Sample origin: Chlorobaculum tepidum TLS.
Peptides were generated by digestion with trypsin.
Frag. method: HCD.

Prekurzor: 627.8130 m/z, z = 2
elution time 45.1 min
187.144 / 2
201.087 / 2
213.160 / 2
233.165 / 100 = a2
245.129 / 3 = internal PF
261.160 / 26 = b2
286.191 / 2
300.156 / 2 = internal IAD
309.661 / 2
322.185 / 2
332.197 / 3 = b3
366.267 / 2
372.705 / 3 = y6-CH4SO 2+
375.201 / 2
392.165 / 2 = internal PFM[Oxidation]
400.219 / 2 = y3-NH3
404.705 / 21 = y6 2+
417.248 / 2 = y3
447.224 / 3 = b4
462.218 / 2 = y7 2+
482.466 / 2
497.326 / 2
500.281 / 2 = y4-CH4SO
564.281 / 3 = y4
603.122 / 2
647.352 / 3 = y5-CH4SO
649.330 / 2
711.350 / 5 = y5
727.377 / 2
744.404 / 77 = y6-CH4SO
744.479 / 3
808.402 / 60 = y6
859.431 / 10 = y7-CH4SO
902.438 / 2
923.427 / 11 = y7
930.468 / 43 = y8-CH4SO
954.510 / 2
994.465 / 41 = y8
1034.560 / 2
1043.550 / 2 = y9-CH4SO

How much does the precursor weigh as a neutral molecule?
Computed: 1253.611 Da. Method: (m/z − 1.00728) × 2.

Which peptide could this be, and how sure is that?
FIADPFM[Oxidation]IER 99%

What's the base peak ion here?
The m/z 233.165 peak is a2, meaning the first 2 residues (FI), charge 1+, minus CO.

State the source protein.
Glucosamine inositolphosphorylceramide transferase 1 N-terminal domain-containing protein (CT0220, Q8KFV1), residues 75 to 84.

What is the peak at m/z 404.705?
For m/z 404.705, the assignment is y6 2+: the last 6 residues (PFMIER), charge 2+.

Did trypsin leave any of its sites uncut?
There are none.